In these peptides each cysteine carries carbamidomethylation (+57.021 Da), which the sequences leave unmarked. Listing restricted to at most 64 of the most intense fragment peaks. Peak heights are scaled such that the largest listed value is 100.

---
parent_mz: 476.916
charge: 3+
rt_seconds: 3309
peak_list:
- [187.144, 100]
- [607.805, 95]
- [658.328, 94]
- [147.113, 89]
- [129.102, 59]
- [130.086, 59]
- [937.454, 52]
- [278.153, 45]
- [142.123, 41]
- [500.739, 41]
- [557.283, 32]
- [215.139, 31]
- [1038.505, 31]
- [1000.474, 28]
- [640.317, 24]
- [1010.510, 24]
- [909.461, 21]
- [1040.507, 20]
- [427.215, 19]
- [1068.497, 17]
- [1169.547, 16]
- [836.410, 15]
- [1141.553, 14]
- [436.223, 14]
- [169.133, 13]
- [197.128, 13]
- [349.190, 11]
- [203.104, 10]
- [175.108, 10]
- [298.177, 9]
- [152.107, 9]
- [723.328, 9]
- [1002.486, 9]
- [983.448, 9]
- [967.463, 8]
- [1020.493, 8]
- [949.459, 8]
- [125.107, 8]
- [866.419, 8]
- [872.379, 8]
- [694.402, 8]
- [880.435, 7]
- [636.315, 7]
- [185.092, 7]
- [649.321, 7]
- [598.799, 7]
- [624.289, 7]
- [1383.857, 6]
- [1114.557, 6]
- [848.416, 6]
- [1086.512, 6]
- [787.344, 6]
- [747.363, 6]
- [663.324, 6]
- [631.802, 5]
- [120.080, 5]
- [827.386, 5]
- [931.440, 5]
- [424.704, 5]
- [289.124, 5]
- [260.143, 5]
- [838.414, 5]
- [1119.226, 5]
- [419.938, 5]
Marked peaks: 147.113 [y1]; 278.153 [y2]; 349.190 [y3]; 436.223 [y4]; 624.289 [y6]; 787.344 [y7]; 1000.474 [y9]; 500.739 [y9++]; 557.283 [y10++]; 607.805 [y11++]; 658.328 [y12++]; 215.139 [b2]; 129.102 [y1-H2O]; 130.086 [y1-NH3]; 260.143 [y2-H2O]; 983.448 [y9-NH3]; 598.799 [y11-H2O++]; 649.321 [y12-H2O++]; 197.128 [b2-H2O]; 298.177 [b3-H2O]; 187.144 [a2]; 175.108 [int. TT-CO]; 185.092 [int. TT-H2O]; 203.104 [int. TT]
Match: ITTIGRYGMSAMK
Confidence in the match: 99%
Mods: none | Chemical formula: C61H105N17O18S2 | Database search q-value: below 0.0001 | From protein: LOW QUALITY PROTEIN: baculoviral IAP repeat-containing protein 6-like (LOC113492500, A0A7E5VBV7) | Taxon: Trichoplusia ni | Residues whose order the peaks leave open: G5-R6, G8-M9

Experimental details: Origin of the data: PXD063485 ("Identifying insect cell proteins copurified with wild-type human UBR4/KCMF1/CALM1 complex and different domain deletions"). Sample: Trichoplusia ni. Experimental condition: strain: High Five cells; material: purified recombinant human UBR4/KCMF1/CALM1 complex with copurified insect proteins; extract: HisTrap affinity and size-exclusion purification. Digestion protease: trypsin. Instrument: Orbitrap Exploris 480; fragmentation: HCD.